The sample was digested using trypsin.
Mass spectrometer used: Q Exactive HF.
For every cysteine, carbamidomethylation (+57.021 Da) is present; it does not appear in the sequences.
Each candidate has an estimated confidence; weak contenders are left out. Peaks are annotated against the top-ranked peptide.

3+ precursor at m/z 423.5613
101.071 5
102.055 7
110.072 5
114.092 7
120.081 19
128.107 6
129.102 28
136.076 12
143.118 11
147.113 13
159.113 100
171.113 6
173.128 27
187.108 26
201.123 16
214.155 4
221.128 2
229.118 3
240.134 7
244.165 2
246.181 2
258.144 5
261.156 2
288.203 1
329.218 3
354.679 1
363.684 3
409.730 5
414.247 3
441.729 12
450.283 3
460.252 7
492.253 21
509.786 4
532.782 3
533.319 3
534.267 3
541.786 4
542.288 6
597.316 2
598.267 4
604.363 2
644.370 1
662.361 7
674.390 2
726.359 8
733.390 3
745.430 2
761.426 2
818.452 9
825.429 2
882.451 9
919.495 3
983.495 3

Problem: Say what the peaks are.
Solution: 102.055 [immonium E] | 120.081 [immonium F] | 129.102 [y1-H2O] | 147.113 [y1] | 159.113 [a2] | 173.128 [int VT-CO] | 187.108 [b2] | 201.123 [int VT] | 229.118 [int VE] | 240.134 [int VTG-H2O] | 258.144 [int VTG] | 354.679 [y5-H2O++] | 363.684 [y5++] | 409.730 [y7-CH4SO++] | 441.729 [y7++] | 450.283 [y3] | 460.252 [y8-CH4SO++] | 492.253 [y8++] | 509.786 [y9-CH4SO++] | 532.782 [y9-H2O++] | 533.319 [y4-CH4SO] | 541.786 [y9++] | 597.316 [y4] | 662.361 [y5-CH4SO] | 726.359 [y5] | 761.426 [y6-CH4SO] | 818.452 [y7-CH4SO] | 825.429 [y6] | 882.451 [y7] | 919.495 [y8-CH4SO] | 983.495 [y8]

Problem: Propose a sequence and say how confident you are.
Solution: SVVTGVEM[Oxidation]FRK (prob. 99%)

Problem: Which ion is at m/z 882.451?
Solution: m/z: 882.451 | Ion: y7 | Description: the last 7 residues (GVEMFRK), charge 1+

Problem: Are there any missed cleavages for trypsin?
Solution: n = 1; after R10.

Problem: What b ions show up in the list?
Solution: b2.

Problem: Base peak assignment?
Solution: Ion: a2. m/z: 159.113. Corresponds to the first 2 residues (SV), charge 1+, minus CO.